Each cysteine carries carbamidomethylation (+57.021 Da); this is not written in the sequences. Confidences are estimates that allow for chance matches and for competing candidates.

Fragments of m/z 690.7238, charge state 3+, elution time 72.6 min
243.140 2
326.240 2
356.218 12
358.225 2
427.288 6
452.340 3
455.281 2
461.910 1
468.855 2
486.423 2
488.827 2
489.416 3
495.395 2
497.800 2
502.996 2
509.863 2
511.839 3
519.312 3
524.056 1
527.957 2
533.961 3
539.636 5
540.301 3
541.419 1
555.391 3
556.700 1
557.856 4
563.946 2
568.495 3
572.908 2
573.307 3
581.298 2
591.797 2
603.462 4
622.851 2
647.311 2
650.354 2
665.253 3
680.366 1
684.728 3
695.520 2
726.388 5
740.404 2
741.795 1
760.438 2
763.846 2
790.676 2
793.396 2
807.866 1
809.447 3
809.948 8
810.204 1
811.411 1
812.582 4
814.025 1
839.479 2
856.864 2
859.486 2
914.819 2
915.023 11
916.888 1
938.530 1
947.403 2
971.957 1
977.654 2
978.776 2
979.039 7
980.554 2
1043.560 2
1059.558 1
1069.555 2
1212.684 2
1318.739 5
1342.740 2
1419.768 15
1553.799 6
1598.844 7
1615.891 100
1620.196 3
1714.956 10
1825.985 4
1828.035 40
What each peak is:
y(5) 680.366
y(11) 1318.739
y(12) 1419.768
y(14) 1615.891
y(15) 1714.956
y(16) 1828.035
y(17)^2+ 979.039
b(3) 356.218
b(4) 455.281
b(8) 839.479
y(14)-17 1598.844
a(4) 427.288
parent-18^3+ 684.728
Assignment: LELVPVTSANRIPYLQTR
Est. probability: 90%
Error: -6.6 ppm
Share of listed intensity explained: 55%
Cleavages seen: 8 of 17
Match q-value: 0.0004
Precursor neutral mass: 2069.150 Da
Residues whose order the peaks leave open: P5-V6, A9-P13, Y14-R18

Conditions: Protease for the digest: trypsin. Spectra from timsTOF Pro.